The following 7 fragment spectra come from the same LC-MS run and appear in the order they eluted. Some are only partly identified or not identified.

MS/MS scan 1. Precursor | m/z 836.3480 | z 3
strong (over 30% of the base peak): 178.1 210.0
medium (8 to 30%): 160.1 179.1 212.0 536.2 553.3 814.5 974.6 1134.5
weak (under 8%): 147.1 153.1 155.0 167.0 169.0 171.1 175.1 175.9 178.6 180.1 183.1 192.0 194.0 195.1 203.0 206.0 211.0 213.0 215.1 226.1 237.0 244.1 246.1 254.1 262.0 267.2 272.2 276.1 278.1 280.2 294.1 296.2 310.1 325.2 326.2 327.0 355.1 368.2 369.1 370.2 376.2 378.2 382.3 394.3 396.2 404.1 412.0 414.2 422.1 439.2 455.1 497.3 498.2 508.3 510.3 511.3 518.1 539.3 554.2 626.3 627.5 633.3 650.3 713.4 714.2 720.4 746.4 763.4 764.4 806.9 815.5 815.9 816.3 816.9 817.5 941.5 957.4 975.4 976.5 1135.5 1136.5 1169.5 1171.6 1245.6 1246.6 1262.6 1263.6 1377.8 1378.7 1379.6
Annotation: 376.2 (y3 +SNR); 539.3 (y4 +Y); 626.3 (y5 +S); 713.4 (y6 +S); 814.5 (y7 +T); 1134.5 (y9 +C(+57.02)C(+57.02)); 1262.6 (y10 +Q); 1377.8 (y11 +D); 439.2 (b3 +(+43.01)-HEE); 553.3 (b4 +N); 650.3 (b5 +P); 763.4 (b6 +I); 941.5 (b16 2+); 272.2 (y2-NH3); 536.2 (b4-NH3); 633.3 (b5-NH3); 746.4 (b6-NH3); 974.6 (b8 or y8); 554.2 (b4 isotope); 714.2 (y6 isotope); 764.4 (b6 isotope); 815.5 (y7 isotope); 1135.5 (y9 isotope); 1263.6 (y10 isotope); 1378.7 (y11 isotope)
Proposed peptide: (+43.01)-HEENPINPGVDQC(+57.02)C(+57.02)TSSYSNR, moderate, 80%

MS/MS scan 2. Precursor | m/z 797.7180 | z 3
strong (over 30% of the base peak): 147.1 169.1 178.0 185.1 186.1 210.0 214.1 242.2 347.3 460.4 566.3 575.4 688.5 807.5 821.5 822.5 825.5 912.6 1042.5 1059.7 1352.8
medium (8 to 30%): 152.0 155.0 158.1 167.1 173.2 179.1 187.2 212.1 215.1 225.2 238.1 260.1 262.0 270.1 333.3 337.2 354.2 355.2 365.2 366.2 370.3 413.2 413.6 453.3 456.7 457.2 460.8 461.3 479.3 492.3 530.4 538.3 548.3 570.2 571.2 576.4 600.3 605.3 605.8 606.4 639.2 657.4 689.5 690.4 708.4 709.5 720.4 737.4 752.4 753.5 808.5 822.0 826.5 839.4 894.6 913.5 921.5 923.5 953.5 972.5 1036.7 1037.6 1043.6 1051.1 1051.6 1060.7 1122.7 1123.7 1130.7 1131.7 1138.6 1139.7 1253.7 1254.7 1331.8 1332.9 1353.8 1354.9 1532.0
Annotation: 147.1 (y1 +K); 260.1 (y2 +L); 347.3 (y3 +S); 460.4 (y4 +I); 575.4 (y5 +N(+0.98)); 688.5 (y6 +I); 825.5 (y7 +H); 912.6 (y8 +S); 1059.7 (y9 +F); 530.4 (y9 2+); 1130.7 (y10 +A); 1331.8 (y12 +SN); 186.1 (b2 +GQ); 354.2 (b4 +PA); 242.2 (y2-H2O); 807.5 (y7-H2O); 169.1 (b2-NH3); 1042.5 (b10-H2O); 158.1 (a2); 337.2 (b4-NH3 or b7 2+); 894.6 (y8-H2O or y16-H2O 2+); 576.4 (y5 isotope); 689.5 (y6 isotope); 826.5 (y7 isotope); 913.5 (y8 isotope); 1043.6 (b10-H2O isotope); 1060.7 (y9 isotope); 1131.7 (y10 isotope); 1332.9 (y12 isotope)
Proposed peptide: GQPATMSC(+57.02)NISNAFSHIN(+0.98)ISLK, very high, 98%
Formula: C101H163N29O34S2 | Error: -1.5 ppm | Intensity explained: 39%

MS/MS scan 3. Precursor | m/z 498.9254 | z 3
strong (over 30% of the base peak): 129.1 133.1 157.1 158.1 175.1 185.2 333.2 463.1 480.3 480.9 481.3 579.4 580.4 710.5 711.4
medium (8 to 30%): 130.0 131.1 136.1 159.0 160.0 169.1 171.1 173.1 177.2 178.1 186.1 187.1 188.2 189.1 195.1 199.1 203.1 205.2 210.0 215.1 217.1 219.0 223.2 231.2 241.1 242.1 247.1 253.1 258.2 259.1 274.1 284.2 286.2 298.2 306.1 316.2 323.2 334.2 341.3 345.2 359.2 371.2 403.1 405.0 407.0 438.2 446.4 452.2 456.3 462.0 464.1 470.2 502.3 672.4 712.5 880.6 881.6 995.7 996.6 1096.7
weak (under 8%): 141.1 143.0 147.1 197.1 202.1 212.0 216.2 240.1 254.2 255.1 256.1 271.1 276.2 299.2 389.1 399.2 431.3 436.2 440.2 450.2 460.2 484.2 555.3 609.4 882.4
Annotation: 175.1 (y1 +R); 276.2 (y2 +T); 333.2 (y3 +G); 480.3 (y4 +F); 579.4 (y5 +V); 710.5 (y6 +M); 880.6 (y8 +GI); 995.7 (y9 +N(+0.98)); 1096.7 (y10 +T); 185.2 (b2 +AI); 284.2 (b3 +V); 399.2 (b4 +D); 672.4 (b7 +TN(+0.98)G); 258.2 (y2-H2O); 316.2 (y3-NH3); 157.1 (a2 or y1-H2O); 580.4 (y5 isotope); 711.4 (y6 isotope); 881.6 (y8 isotope); 996.6 (y9 isotope)
Proposed peptide: AIVDTN(+0.98)GIMVFGTR, high, 95%
Formula: C65H107N17O21S | Error: -0.3 ppm | Intensity explained: 40%

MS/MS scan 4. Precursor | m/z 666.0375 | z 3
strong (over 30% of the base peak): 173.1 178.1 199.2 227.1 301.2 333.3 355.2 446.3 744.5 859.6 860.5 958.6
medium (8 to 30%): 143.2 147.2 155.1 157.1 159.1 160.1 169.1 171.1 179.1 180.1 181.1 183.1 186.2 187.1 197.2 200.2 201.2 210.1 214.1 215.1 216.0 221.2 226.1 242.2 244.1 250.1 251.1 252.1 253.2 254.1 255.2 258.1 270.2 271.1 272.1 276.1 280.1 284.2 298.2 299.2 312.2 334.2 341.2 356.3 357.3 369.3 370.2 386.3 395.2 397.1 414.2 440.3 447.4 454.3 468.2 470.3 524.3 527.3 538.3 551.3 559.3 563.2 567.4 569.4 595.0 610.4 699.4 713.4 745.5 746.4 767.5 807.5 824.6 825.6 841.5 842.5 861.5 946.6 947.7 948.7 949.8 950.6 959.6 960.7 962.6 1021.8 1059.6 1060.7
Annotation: 147.2 (y1 +K); 333.3 (y3 +GE); 446.3 (y4 +I); 559.3 (y5 +I); 744.5 (y7 +GQ); 859.6 (y8 +N(+0.98)); 958.6 (y9 +V); 1059.6 (y10 +T); 227.1 (b2 +LI); 355.2 (b3 +Q); 470.3 (b4 +D); 567.4 (b5 +P); 767.5 (b7 +VT); 824.6 (b8 +G); 569.4 (b11 2+ +LTV); 841.5 (y8-H2O); 842.5 (y8-NH3); 807.5 (b8-NH3); 199.2 (a2); 356.3 (b3 isotope); 447.4 (y4 isotope); 745.5 (y7 isotope); 825.6 (b8 isotope); 860.5 (y8 isotope); 959.6 (y9 isotope); 1060.7 (y10 isotope)
Proposed peptide: LIQDPVTGLTVN(+0.98)GQIIGEK, high, 85%; else LIQDPVTGLTVNGQ(+0.98)IIGEK, very low, 10%
Formula: C88H150N22O30 | Error: +0.9 ppm | Intensity explained: 39%

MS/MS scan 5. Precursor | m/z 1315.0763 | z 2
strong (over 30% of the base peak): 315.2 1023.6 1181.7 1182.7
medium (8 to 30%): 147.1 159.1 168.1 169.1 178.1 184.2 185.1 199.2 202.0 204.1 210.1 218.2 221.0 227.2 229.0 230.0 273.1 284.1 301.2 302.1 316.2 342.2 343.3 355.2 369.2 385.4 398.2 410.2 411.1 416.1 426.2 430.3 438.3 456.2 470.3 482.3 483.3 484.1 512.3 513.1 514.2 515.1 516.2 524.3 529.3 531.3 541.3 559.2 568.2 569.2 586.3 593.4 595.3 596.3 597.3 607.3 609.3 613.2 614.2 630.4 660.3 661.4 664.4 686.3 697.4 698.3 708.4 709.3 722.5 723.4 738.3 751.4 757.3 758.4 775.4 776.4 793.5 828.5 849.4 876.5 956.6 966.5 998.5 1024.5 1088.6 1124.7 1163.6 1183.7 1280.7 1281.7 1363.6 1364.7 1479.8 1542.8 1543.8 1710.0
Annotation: 147.1 (y1 +K); 218.2 (y2 +A); 315.2 (y3 +P); 430.3 (y4 +D); 559.2 (y5 +E); 660.3 (y6 +T); 775.4 (y7 +D); 876.5 (y8 +T); 1023.6 (y9 +F); 1124.7 (y10 +T); 1181.7 (y11 +G); 1280.7 (y12 +V); 1542.8 (y14 +DM(+15.99)); 227.2 (b2 +LL); 342.2 (b3 +N(+0.98)); 456.2 (b4 +N); 757.3 (b6 +WD); 541.3 (y5-H2O); 1163.6 (y11-H2O); 438.3 (b4-H2O); 998.5 (b8-H2O); 199.2 (a2); 828.5 (a7); 159.1 (imm W); 1024.5 (y9 isotope); 1182.7 (y11 isotope); 1281.7 (y12 isotope); 1543.8 (y14 isotope)
Proposed peptide: LLN(+0.98)NWDVC(+57.02)ADM(+15.99)VGTFTDTEDPAK, moderate, 80%; else LLNN(+0.98)WDVC(+57.02)ADM(+15.99)VGTFTDTEDPAK, very low, 15%

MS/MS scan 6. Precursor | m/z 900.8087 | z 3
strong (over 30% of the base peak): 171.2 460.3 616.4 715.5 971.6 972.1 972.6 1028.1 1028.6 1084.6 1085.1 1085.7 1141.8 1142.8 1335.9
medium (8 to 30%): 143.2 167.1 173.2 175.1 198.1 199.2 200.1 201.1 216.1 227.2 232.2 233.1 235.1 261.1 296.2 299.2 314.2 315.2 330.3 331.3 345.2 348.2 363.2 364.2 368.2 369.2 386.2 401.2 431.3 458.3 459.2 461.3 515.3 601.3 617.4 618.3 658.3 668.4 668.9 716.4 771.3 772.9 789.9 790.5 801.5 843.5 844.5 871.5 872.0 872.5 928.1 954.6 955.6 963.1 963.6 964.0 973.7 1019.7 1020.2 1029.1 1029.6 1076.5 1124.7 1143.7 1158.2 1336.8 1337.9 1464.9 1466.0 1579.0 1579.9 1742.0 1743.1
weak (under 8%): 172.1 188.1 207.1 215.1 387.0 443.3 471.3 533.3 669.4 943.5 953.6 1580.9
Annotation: 175.1 (y1 +R); 232.2 (y2 +G); 331.3 (y3 +V); 460.3 (y4 +E); 616.4 (y6 +GV); 715.5 (y7 +V); 843.5 (y8 +Q); 971.6 (y9 +Q); 1084.6 (y10 +I); 1141.8 (y11 +G); 1335.9 (y12 +H(+57.02)); 668.4 (y12 2+); 1464.9 (y13 +E); 1579.0 (y14 +N); 789.9 (y14 2+); 1742.0 (y15 +Y); 871.5 (y15 2+); 928.1 (y16 2+ +I); 1028.1 (y18 2+ +LS); 1158.2 (y20 2+ +FL); 171.2 (b2 +GI); 299.2 (b3 +Q); 386.2 (b4 +S); 533.3 (b5 +F); 215.1 (y2-NH3); 314.2 (y3-NH3); 443.3 (y4-NH3); 953.6 (y9-H2O); 954.6 (y9-NH3); 1124.7 (y11-NH3); 368.2 (b4-H2O); 515.3 (b5-H2O); 143.2 (a2); 461.3 (y4 isotope); 617.4 (y6 isotope); 716.4 (y7 isotope); 844.5 (y8 isotope); 955.6 (y9-NH3 isotope); 1142.8 (y11 isotope); 1336.8 (y12 isotope); 1466.0 (y13 isotope); 1579.9 (y14 isotope); 1743.1 (y15 isotope)
Proposed peptide: GIQSFLLSIYNEH(+57.02)GIQQVGVEVGR, moderate, 75%

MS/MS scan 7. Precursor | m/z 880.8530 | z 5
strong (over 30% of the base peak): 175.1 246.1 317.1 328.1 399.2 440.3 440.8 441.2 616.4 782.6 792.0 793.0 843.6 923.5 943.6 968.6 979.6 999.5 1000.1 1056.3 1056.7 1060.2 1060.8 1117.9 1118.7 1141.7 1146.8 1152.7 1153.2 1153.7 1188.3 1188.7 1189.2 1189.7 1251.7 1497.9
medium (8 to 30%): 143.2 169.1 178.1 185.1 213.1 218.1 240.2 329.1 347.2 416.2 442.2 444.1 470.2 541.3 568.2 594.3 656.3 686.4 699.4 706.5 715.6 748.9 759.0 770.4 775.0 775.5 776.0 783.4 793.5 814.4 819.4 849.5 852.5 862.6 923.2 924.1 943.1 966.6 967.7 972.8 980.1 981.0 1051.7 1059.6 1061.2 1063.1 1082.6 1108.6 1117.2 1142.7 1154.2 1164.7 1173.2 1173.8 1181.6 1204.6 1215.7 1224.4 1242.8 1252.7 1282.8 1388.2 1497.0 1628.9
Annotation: 175.1 (y1 +R); 782.6 (y6); 440.3 (y7 2+ +P); 1146.8 (y10 +PGL); 849.5 (y15 2+); 923.2 (y16 2+ +F); 1059.6 (y18 2+ +C(+57.02)L); 1117.2 (y19 2+ +D); 1152.7 (y20 2+ +A); 1188.3 (y21 2+ +A); 1173.8 (y32 3+); 246.1 (b2 +(+43.01)-AM); 317.1 (b3 +A); 416.2 (b4 +V); 814.4 (b15 2+); 862.6 (y7-NH3); 218.1 (a2); 979.6 (b9 or y17 2+); 783.4 (y6 isotope)
Proposed peptide: (+43.01)-AMAVLTDHPYASLTLPDDAAADC(+57.02)LFLRPGQPGLPPFLLHR, high, 85%
Formula: C199H307N53O56S2 | Error: +0.9 ppm | Intensity explained: 22%

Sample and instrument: enzyme=trypsin. Fragmented by HCD. The fragment scans are low resolution (about ±0.5 m/z).